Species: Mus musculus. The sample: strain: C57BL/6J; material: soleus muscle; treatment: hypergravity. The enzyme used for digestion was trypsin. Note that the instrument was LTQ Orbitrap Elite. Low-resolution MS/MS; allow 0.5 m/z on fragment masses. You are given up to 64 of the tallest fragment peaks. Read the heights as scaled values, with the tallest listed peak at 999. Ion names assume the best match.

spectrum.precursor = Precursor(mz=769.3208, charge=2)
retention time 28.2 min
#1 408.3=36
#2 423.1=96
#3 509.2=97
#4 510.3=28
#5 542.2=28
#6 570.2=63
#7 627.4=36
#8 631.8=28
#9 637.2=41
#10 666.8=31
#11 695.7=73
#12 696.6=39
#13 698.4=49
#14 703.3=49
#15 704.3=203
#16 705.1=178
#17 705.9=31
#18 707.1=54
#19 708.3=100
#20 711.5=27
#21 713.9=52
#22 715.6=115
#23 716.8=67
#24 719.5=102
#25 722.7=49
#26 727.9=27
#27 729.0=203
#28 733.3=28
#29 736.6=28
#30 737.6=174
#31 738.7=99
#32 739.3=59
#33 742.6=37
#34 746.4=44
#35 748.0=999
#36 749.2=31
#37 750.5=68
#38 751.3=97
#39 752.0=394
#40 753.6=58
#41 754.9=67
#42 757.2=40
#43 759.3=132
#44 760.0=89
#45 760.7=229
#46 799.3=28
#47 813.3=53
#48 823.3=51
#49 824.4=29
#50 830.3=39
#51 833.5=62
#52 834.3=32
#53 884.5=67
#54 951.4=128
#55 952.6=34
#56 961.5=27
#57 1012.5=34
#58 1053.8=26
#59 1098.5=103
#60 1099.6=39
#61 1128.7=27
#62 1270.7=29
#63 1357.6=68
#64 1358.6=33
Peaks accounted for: 509.2 -> y5, 637.2 -> y6, 708.3 -> y7, 823.3 -> y8, 951.4 -> y10, 1098.5 -> y11, 1357.6 -> y14, 830.3 -> b8, 423.1 -> b4-NH3, 510.3 -> y5 13C, 824.4 -> y8 13C, 952.6 -> y10 13C, 1099.6 -> y11 13C, 1358.6 -> y14 13C
Best hit: [Carbamyl]-HSGDFGADAQGAM[Oxidation]SK
Chance of being right: 90%
Next best: none
Formula: C61H92N20O25S
Monoisotopic mass: 1536.6263 Da
Explained intensity: 16%
Cleavages seen: 7 of 14
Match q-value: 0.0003
Organism: Mus musculus
Order not fixed by the main ion series: S2-D4, G6-A7, G11-K15